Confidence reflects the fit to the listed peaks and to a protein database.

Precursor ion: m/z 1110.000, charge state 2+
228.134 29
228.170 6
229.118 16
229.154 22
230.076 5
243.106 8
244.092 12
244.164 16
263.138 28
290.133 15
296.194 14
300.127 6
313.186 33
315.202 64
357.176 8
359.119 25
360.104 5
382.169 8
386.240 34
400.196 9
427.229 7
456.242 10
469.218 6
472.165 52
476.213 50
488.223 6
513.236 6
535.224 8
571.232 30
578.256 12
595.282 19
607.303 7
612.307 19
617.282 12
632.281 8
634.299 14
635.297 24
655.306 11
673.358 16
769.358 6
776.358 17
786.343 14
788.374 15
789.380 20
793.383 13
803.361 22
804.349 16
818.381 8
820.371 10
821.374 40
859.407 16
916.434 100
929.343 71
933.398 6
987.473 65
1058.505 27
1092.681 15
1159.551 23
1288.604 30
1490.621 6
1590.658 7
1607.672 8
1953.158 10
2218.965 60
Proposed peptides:
#1 NVVNGQPFSNWWDNNSNQV	60%
Measured neutral mass: 2217.985 Da
Peak identities:
* 228.134 = y2-18
* 229.118 = y2-17
* 313.186 = b3
* 427.229 = b4
* 595.282 = b6-17
* 612.307 = b6
* 1590.658 = y13-17
* 1607.672 = y13

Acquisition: The sample originates from Mus musculus. Digest: trypsin. The data come from timsTOF. Fragment m/z values are singly charged equivalents where a charge could be assigned, and as recorded otherwise.